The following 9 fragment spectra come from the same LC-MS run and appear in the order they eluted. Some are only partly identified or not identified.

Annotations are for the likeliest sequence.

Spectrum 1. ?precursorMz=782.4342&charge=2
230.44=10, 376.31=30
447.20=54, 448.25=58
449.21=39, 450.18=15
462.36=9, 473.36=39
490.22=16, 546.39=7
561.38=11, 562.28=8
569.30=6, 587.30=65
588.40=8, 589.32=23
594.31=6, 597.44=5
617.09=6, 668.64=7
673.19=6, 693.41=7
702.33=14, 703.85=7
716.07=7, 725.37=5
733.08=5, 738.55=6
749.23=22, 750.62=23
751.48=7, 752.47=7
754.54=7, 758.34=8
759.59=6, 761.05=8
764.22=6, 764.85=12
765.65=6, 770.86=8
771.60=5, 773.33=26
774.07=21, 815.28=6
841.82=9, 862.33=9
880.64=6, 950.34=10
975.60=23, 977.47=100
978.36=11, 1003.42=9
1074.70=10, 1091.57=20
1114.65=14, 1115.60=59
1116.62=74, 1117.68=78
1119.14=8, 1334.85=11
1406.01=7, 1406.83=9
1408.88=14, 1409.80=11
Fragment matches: y1 (376.31) | y2 (473.36) | y3 (587.30) | y4 (702.33) | y5 (815.28) | y6 (975.60) | y7 (1074.70) | b2 (490.22) | b3 (589.32) | b4 (749.23) | b5 (862.33) | b6 (977.47) | b7 (1091.57) | y3-H2O (569.30) | a2 (462.36) | a3 (561.38) | p-H2O 2+ (773.33) | y3 iso1 (588.40) | b6 iso1 (978.36)
Possible sequences:
1) (tmt)-PYVC(cam)LDNPK(tmt)	very strong, 99%

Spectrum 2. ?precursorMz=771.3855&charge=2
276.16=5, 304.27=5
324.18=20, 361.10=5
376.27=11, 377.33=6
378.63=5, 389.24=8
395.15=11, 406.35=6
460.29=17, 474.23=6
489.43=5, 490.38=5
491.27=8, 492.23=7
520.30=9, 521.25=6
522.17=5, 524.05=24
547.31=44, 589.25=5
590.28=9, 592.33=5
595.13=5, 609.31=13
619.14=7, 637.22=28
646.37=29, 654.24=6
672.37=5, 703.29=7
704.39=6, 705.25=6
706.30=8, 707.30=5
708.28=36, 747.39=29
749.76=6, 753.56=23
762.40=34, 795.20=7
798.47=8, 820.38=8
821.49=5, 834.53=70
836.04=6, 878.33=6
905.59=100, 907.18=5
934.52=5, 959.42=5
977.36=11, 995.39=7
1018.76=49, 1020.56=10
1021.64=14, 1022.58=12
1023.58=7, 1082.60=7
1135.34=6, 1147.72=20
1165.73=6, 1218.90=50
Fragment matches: y2 (276.16) | y3 (389.24) | y4 (460.29) | y5 (547.31) | y6 (646.37) | y7 (747.39) | y8 (834.53) | y9 (905.59) | y10 (1018.76) | y11 (1147.72) | y12 (1218.90) | b2 (324.18) | b3 (395.15) | b4 (524.05) | b5 (637.22) | b6 (708.28) | b7 (795.20) | b9 (995.39) | b10 (1082.60) | b5-H2O (619.14) | b8-H2O (878.33) | b9-H2O (977.36) | a5 (609.31) | p-H2O 2+ (762.40)
Possible sequences:
1) YC(cam)AEIASTVSALTR	very strong, 99%

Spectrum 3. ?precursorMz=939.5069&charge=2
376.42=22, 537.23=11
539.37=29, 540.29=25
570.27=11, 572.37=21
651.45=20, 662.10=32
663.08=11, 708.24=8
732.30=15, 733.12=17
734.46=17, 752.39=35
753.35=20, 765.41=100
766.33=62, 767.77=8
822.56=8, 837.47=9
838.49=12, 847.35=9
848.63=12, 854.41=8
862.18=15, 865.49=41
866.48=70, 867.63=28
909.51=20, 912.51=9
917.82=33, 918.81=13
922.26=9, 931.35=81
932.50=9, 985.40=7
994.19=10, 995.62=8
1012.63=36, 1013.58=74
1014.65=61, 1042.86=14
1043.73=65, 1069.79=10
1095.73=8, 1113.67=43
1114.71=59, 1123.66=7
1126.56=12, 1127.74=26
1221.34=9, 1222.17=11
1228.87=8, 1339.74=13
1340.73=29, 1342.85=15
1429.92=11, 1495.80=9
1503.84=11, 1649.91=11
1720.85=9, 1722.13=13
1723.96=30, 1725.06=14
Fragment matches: y1 (376.42) | y2 (539.37) | y4 (765.41) | y5 (866.48) | y6 (1013.58) | y7 (1126.56) | b3 (537.23) | b4 (651.45) | b5 (752.39) | b6 (865.49) | b7 (1012.63) | b8 (1113.67) | b10 (1339.74) | b5-H2O (734.46) | b8-H2O (1095.73) | a6 (837.47) | b7-NH3 or y6-H2O (995.62) | p-NH3 2+ (931.35) | b5 iso1 (753.35) | y4 iso1 (766.33) | y5 iso1 (867.63)
Possible sequences:
1) (tmt)-GYSNTIFTPEYK(tmt)	very strong, 99%

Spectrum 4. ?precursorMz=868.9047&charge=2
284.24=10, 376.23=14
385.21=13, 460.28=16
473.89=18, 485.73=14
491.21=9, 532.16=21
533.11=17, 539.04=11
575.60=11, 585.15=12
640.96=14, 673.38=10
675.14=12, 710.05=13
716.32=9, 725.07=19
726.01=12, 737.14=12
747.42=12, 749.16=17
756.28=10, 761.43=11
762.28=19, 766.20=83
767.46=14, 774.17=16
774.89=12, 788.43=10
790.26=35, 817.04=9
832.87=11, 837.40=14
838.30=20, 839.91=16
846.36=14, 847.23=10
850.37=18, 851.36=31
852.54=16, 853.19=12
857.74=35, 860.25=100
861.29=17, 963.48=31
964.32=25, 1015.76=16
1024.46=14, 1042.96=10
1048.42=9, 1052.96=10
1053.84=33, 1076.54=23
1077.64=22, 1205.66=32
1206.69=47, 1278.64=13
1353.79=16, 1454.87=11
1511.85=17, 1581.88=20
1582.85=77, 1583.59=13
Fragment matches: y3 (284.24) | y4 (385.21) | y5 (532.16) | y7 (774.17) | b2 (460.28) | b4 (749.16) | b5 (850.37) | b6 (963.48) | b7 (1076.54) | b8 (1205.66) | b12 (1581.88) | p-H2O 2+ (860.25)
Possible sequences:
1) (tmt)-DDC(cam)ETLLEFTGAH	very strong, 99%

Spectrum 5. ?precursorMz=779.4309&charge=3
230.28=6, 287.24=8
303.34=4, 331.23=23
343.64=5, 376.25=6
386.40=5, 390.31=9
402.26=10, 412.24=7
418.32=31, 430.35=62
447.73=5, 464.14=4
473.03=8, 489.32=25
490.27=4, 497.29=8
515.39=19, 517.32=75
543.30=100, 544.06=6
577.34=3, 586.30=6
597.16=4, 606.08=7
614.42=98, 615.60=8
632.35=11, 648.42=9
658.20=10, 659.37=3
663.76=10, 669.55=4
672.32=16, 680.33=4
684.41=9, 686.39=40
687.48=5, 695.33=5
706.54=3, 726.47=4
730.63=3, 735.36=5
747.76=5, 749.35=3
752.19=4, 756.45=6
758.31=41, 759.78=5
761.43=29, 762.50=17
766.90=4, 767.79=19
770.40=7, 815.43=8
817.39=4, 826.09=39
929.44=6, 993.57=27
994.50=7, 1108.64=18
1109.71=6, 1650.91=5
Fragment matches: y1 (376.25) | y4 (686.39) | y4 2+ (343.64) | y5 (815.43) | y6 (929.44) | y9 2+ (614.42) | y10 2+ (672.32) | b4 (684.41) | b7 (993.57) | b7 2+ (497.29) | b8 (1108.64) | b12 2+ (761.43) | b13 (1650.91) | b13 2+ (826.09) | a1 (331.23) | y10-H2O 2+ or y10-NH3 2+ (663.76) | y4 iso1 (687.48) | b7 iso1 (994.50) | b8 iso1 (1109.71)
Possible sequences:
1) (tmt)-EIPDPLVDPTTNEPVNK(tmt)	very strong, 99%

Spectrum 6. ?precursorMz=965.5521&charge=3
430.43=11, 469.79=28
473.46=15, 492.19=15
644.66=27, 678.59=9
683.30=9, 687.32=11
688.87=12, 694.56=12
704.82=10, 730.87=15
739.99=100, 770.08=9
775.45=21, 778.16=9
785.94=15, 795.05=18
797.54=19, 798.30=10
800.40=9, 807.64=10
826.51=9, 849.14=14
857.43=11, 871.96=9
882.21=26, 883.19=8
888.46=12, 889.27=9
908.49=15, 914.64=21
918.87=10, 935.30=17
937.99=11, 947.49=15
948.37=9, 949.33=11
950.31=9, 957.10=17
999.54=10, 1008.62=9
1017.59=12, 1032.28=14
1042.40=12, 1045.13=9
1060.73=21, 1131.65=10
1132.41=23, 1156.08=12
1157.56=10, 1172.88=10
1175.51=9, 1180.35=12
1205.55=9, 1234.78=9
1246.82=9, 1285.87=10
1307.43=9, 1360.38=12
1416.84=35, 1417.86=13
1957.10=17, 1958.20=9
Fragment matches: y2 (473.46) | y4 (683.30) | y12 2+ (739.99) | y13 2+ (797.54) | y18 2+ (1060.73) | b2 (492.19) | b5 (775.45) | b6 (888.46) | b8 (1131.65) | b11 (1416.84) | b15 2+ (871.96) | b17 (1957.10) | b7-NH3 (999.54) | b11 iso1 (1417.86) | b17 iso1 (1958.20)
Possible sequences:
1) (tmt)-FDLAVLQDGLN(deam)GTAPVDVRPIPK(tmt)	strong, 85%
2) anything else	very weak, 15%

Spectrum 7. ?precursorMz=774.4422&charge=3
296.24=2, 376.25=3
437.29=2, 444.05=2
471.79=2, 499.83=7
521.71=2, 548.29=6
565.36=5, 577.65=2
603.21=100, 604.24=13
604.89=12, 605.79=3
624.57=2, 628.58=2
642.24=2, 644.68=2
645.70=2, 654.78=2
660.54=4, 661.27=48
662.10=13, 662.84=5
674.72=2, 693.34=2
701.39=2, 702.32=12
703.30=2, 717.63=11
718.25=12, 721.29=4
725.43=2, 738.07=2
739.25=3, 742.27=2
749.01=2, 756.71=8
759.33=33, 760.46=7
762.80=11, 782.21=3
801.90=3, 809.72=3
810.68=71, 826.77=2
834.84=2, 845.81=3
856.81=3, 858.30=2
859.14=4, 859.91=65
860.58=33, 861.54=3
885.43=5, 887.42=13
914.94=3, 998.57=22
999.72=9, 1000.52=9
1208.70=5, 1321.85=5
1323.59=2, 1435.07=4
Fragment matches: y5 (603.21) | y6 (702.32) | y7 (759.33) | y8 (887.42) | y12 (1323.59) | b6 (885.43) | b7 (998.57) | b9 (1208.70) | b10 (1321.85) | b10 2+ (661.27) | b11 2+ (718.25) | b12 2+ (782.21) | b13 2+ (810.68) | b14 2+ (859.91) | b9 2+ or y11-H2O 2+ (604.89) | y5 iso1 (604.24) | y6 iso1 (703.30) | y7 iso1 (760.46) | b7 iso1 (999.72)
Possible sequences:
1) (tmt)-AIENVELPLILQGVPMAER	very strong, 99%

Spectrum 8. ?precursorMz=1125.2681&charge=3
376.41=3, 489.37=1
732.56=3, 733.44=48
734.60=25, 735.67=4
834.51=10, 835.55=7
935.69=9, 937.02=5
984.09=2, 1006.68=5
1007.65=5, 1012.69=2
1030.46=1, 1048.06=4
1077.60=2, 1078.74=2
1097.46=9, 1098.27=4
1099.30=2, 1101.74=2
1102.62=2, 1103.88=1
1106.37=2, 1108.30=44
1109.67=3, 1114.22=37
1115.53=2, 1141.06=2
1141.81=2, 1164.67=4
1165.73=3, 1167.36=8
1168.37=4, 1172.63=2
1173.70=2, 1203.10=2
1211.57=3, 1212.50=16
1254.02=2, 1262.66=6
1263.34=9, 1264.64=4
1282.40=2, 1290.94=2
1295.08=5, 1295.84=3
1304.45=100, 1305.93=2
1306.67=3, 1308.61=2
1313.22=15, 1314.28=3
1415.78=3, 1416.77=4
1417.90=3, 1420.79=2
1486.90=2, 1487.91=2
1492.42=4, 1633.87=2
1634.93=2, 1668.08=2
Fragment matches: y1 (376.41) | y4 (733.44) | y5 (834.51) | y6 (935.69) | y7 (1006.68) | y8 (1077.60) | y9 (1164.67) | b9 (1172.63) | b12 (1415.78) | b13 (1486.90) | b14 (1633.87) | b10-H2O (1211.57) | b10-NH3 (1212.50) | y4 iso1 (734.60) | y5 iso1 (835.55) | y9 iso1 (1165.73) | b9 iso1 (1173.70) | b13 iso1 (1487.91) | b14 iso1 (1634.93)
Possible sequences:
1) (tmt)-IMANIEEAAGSVAFGSGM(ox)GAVSAATTPFLK(tmt) at M+1	strong, 90%

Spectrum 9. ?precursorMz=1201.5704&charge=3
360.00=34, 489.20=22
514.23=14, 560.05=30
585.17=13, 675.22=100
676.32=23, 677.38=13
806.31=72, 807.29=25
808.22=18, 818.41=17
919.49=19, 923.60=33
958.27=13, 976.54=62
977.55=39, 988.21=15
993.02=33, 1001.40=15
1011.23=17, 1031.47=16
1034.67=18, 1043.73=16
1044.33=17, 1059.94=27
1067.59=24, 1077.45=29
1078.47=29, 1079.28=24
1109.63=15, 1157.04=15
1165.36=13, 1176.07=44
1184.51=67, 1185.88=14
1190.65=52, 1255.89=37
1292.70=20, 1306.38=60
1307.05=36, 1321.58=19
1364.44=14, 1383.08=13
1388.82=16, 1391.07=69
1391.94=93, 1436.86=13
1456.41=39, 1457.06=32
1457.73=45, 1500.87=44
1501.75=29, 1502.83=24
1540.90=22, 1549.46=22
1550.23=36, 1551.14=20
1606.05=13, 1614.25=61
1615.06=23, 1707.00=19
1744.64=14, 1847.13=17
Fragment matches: y3 (360.00) | y4 (489.20) | y5 (560.05) | y6 (675.22) | y7 (806.31) | y8 (919.49) | y9 (976.54) | y10 (1077.45) | y11 (1190.65) | y12 (1321.58) | b3 (514.23) | b4 (585.17) | b8 (1031.47) | b12 (1500.87) | b14 (1744.64) | b15 2+ (923.60) | b17-H2O 2+ (1001.40) | y6 iso1 (676.32) | y7 iso1 (807.29) | y9 iso1 (977.55) | b12 iso1 (1501.75)
Possible sequences:
1) (tmt)-NVAATMDVDQLIEDTSSM(ox)NMLTGLMDAEANR at M+1	moderate, 65%
2) (tmt)-NVAATMDVDQLIEDTSSMNM(ox)LTGLMDAEANR at M+1	very weak, 15%
3) (tmt)-NVAATMDVDQLIEDTSSM(ox)N(deam)MLTGLMDAEANR	very weak, 5%
4) anything else	very weak, 15%

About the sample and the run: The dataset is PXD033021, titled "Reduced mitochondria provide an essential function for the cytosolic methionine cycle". Sample origin: Paratrimastix pyriformis. Conditions of this sample: material: cells; tmt channels: differential centrifugation subcellular fractions (LOPIT). Proteins were subjected to digestion with trypsin. Acquired on Orbitrap Fusion with CID. Expect fragment mass errors of up to 0.5 m/z.